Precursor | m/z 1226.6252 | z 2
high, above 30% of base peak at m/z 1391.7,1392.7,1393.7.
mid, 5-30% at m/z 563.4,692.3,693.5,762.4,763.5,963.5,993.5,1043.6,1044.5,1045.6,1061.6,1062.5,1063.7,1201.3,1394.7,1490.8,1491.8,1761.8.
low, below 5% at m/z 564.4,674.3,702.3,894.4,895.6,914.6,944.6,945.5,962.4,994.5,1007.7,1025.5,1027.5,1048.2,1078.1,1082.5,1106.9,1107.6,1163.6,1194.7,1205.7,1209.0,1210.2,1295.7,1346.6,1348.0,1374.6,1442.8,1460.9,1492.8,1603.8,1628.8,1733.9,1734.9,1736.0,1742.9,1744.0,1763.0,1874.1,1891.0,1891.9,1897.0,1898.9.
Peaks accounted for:
563.4 → y5+
674.3 → y6-H2O+
702.3 → b6-H2O+
894.4 → y8+
944.6 → b8-H2O+
945.5 → b8-NH3+
962.4 → b8+
993.5 → y9+
994.5 → y9+ isotope
1043.6 → b9-H2O+
1061.6 → b9+
1062.5 → b9+ isotope
1346.6 → b12+
1374.6 → y13-NH3+
1391.7 → y13+
1442.8 → b13-NH3+
1490.8 → y14+
1603.8 → y15+
1628.8 → b15-NH3+
1742.9 → b16-H2O+
Sequences that fit: {"EGLKEYELVPGMIVSDEPGVYK": "probable, 90%"}
Mods: none
Chemical formula: C111H174N24O36S
Mass error: +4.7 ppm
Backbone bonds with an ion: 7 of 21
Source protein: Xaa-Pro aminopeptidase (SAMN02745229_03737, A0A1M6EIM7)
Position in protein: 510-531

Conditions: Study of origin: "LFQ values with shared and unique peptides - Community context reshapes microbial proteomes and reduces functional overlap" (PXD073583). Cell pellets sonicated, proteins separated by SDS-PAGE with in-gel digestion, or S-Trap plus basic pH reversed-phase fractionation for pairwise pellets; supernatants enriched with StrataClean beads then gel. C18 nanoLC, CID data-dependent MS/MS on LTQ Orbitrap, Velos Pro or Elite. Conditions of this sample: medium: YCFA medium. The digestion used trypsin. The data were collected using CID fragmentation. Fragment m/z values are accurate only to about 0.5.